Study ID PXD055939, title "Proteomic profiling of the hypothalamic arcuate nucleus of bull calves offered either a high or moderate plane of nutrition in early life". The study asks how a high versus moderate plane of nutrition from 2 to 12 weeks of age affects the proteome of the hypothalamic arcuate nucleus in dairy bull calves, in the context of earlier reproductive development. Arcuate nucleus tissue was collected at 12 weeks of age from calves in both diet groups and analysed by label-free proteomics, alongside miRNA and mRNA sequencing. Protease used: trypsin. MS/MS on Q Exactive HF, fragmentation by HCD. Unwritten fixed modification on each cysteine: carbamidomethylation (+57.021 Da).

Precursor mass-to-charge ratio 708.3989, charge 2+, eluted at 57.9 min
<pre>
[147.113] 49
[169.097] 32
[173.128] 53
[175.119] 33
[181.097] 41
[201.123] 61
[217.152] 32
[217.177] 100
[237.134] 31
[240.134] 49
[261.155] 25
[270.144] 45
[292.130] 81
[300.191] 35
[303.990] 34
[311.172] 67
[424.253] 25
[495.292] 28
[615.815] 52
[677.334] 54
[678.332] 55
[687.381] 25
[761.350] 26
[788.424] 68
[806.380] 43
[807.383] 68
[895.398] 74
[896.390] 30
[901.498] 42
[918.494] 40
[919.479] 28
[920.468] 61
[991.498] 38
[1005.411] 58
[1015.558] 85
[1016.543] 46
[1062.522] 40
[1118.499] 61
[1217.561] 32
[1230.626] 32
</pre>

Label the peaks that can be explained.
y1 147.11
y2 261.16
y6 687.38
y7 788.42
y8 901.50
y9 1015.56
b2 201.12
b3-H2O 270.14
a2 173.13

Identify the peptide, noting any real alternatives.
LSSLNLTNQALNK
Est. probability: 0.99
Other contenders: none
Another precursor seems to contribute: ALPAAAIEGPAYNR [z=2] - y1 175.12, b5 424.25, b6 495.29, y6 677.33, y7 806.38